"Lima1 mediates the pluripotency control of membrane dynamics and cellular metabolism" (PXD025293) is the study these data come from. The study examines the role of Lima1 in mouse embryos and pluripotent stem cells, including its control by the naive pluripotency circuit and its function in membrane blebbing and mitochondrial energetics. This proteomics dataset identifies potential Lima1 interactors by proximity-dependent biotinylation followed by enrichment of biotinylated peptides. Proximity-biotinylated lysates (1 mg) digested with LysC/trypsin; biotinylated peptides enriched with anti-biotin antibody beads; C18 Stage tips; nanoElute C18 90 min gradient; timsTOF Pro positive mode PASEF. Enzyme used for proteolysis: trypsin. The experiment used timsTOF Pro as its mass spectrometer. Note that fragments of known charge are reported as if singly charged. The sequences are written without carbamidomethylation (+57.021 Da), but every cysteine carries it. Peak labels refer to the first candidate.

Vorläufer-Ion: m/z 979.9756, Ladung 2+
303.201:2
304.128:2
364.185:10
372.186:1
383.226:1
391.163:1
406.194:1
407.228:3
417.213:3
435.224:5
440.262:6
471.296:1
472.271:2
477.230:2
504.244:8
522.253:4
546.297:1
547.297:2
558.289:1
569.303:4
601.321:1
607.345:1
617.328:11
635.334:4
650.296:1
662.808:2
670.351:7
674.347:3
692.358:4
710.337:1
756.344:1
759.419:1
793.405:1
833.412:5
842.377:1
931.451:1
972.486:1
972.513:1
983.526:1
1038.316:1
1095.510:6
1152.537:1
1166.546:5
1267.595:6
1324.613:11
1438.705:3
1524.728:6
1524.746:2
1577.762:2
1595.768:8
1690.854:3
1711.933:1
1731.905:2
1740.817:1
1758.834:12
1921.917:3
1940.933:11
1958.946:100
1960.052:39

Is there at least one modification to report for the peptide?
None to report.

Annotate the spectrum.
303.201  y3
364.185  b3
407.228  a4
417.213  b4-H2O
435.224  b4
440.262  y4
504.244  b5-H2O
522.253  b5
569.303  y5
607.345  a6
617.328  b6-H2O
635.334  b6
662.808  y12++
670.351  y6
674.347  b7-H2O
692.358  b7
710.337  y13-H2O++
793.405  b8
833.412  y7
1095.510  y9
1166.546  y10
1267.595  y11
1324.613  y12
1524.728  y14
1577.762  y15-H2O
1595.768  y15
1740.817  y16-H2O
1758.834  y16
1958.946  p

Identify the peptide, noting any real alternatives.
1. SLYASLGTADFYTEHGVK: 0.99

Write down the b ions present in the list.
b3, b4, b5, b6, b7 and b8.

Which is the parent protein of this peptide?
Multifunctional protein CAD (Cad, B2RQC6), residues 1341 to 1358.

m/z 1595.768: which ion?
m/z 1595.768 is identified as y15, representing the last 15 residues (ASLGTADFYTEHGVK), charge 1+.

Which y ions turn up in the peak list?
y3, y4, y5, y6, y7, y9, y10, y11, y12, y14, y15 and y16.